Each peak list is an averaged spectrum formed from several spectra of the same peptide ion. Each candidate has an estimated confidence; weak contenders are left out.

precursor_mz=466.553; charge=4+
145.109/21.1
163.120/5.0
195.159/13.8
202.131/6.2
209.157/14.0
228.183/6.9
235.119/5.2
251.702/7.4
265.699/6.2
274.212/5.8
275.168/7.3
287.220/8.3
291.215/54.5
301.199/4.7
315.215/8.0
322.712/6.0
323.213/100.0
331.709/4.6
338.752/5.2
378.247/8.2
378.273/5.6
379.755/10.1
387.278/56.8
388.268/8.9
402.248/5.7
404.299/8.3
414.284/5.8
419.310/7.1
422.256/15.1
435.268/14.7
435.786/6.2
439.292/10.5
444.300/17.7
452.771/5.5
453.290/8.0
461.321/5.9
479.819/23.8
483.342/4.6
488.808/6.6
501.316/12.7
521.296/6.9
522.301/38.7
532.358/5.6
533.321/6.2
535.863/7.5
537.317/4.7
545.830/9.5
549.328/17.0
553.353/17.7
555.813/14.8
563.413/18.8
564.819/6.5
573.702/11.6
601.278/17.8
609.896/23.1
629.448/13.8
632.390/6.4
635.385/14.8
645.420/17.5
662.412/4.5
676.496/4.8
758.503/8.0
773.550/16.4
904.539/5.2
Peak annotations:
mz,ion
323.213,b3 2+
387.278,y4 2+
291.215,y1
479.819,y6 2+
609.896,y8 2+
145.109,cleaved tag
563.413,y2
444.300,y5 2+
553.353,y7 2+
645.420,b3
773.550,y4
209.157,b1 2+
379.755,b4 2+
545.830,b7 2+
758.503,b4
453.290,b5 2+
488.808,b6 2+
435.786,y5-NH3 2+
265.699,b2 2+
338.752,y3 2+
676.496,y3
537.317,b7-NH3 2+
483.342,internal PLK(+144.10)
Rank 1: (+144.10)-K(+144.10)IDLFANPLK(+144.10)K(+144.10)
Estimated confidence: almost certain
Share of listed intensity explained: 54%
Order taken from the database: none

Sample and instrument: Sample: Plasmodium falciparum. Acquired with HCD fragmentation.